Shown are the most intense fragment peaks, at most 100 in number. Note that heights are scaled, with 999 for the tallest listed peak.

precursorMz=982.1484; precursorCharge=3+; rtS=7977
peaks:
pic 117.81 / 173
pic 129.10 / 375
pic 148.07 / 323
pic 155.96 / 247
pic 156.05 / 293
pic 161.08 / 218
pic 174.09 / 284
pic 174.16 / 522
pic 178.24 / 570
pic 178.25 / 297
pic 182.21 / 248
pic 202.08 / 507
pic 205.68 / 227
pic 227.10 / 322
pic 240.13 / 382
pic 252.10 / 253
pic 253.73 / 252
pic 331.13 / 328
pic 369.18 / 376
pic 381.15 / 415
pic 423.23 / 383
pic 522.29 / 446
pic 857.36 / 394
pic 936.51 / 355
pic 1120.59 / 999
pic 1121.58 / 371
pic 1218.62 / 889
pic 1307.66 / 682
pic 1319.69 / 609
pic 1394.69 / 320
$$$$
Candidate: NSESESAPAAEPVKEVTPEIVEEVFEK
Reliability: 90%
Calculated mass: 2943.4237 Da
Backbone bonds with an ion: 9 of 26
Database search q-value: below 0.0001
From protein: Nucleolar protein 16 (CELE_F49E2.5, A0A4V0IKJ7)
Location: 962-988
Species: Caenorhabditis elegans
Measured neutral mass: 2943.423 Da
Stretches of unproven order: N1-S2, S4-A7, P8-E11, P12-V16, E19-E23, F25-K27
Assignments: 423.23 y3; 522.29 y4; 1121.58 y9; 1218.62 y10; 1319.69 y11; 936.51 y16²⁺; 1120.59 y20²⁺; 1307.66 y24²⁺; 202.08 b2; 331.13 b3; 129.10 y1-H2O; 174.09 a2; 227.10 int EP; 240.13 int APA; 369.18 int PAAE

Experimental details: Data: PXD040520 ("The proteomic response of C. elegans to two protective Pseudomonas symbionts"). Sample species: Caenorhabditis elegans. The sample: material: whole body; genotype: wild type; treatment: Escherichia coli OP50 (control); time: 12 h post L4 (young adult); medium: peptone-free medium plates. Protease: trypsin. Spectra were acquired by HCD fragmentation; the instrument was Orbitrap Fusion Lumos.